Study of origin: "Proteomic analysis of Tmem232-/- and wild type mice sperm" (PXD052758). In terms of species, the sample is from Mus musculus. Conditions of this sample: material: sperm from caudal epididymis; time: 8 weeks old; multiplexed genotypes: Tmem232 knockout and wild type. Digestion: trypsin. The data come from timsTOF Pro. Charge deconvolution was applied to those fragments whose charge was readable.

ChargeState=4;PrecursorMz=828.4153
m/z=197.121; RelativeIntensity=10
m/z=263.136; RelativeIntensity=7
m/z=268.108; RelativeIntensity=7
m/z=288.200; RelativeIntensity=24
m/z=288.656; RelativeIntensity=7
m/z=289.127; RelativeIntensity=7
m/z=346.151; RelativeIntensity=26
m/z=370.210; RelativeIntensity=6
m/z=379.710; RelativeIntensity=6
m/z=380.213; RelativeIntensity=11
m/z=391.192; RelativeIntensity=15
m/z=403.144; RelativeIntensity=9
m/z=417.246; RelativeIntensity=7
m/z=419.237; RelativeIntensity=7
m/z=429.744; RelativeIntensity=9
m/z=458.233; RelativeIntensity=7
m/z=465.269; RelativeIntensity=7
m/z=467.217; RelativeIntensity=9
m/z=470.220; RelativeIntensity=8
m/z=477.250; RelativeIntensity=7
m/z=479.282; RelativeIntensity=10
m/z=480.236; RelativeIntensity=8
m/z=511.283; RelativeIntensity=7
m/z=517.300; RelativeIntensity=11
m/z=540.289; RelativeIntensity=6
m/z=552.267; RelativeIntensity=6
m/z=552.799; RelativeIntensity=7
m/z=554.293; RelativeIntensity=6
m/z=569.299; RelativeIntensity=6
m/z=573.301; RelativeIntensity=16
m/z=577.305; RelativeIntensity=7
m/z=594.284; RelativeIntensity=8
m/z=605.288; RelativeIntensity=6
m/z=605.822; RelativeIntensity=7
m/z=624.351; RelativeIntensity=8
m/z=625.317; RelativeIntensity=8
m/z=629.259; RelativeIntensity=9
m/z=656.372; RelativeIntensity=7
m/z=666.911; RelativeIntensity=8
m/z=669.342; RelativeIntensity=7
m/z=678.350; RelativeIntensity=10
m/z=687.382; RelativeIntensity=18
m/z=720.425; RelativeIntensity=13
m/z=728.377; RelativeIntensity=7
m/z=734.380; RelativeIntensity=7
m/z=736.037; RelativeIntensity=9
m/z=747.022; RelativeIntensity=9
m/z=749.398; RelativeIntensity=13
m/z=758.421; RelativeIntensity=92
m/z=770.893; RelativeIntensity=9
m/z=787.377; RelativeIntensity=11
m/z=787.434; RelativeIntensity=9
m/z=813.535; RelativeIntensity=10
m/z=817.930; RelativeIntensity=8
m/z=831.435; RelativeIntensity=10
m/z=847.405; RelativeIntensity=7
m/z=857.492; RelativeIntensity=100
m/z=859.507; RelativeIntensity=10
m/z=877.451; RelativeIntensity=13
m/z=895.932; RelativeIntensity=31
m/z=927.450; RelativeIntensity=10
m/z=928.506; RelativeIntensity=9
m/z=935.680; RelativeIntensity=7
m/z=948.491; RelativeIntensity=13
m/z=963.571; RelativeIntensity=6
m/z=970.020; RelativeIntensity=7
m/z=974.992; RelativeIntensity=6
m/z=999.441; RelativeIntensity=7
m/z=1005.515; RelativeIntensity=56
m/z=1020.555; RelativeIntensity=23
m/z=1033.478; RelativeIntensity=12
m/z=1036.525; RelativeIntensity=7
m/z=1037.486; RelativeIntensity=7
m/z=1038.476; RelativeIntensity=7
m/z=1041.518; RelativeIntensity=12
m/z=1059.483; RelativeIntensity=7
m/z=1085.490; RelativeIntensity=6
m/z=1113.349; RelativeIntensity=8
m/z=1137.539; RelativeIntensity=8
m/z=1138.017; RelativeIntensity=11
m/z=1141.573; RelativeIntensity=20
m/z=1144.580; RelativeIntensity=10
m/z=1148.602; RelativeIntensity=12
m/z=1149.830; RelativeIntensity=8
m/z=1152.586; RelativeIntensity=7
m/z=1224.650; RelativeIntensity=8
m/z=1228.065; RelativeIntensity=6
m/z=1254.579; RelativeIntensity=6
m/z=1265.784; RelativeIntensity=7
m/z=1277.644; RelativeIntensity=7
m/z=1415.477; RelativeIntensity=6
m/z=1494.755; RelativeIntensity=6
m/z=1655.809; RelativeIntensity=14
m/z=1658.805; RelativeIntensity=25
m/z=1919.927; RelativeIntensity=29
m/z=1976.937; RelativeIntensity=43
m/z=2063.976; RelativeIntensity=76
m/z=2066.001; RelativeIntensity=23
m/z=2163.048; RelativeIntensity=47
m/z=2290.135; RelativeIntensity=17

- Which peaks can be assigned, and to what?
  288.20	y(2) +LR
678.35	y(6)
749.40	y(7) +A
877.45	y(8) +Q
948.49	y(9) +A
1005.52	y(10) +G
895.93	y(16)^2+
1919.93	y(17) +E
1976.94	y(18) +G
2063.98	y(19) +S
2163.05	y(20) +V
477.25	b(4)
687.38	b(6) +PL
758.42	b(7) +A
379.71	b(7)^2+
857.49	b(8) +V
1020.56	b(9) +Y
1148.60	b(10) +Q
624.35	b(11)^2+ +V
1137.54	y(21)-17^2+
346.15	b(3)-18
1144.58	b(20)-18^2+

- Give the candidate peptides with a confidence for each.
  HPELPLAVYQVSGEFAMLWHGAQAGAFDLR (near certain)

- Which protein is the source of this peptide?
  Delta-aminolevulinic acid dehydratase (Alad, P10518), residues 268 to 297.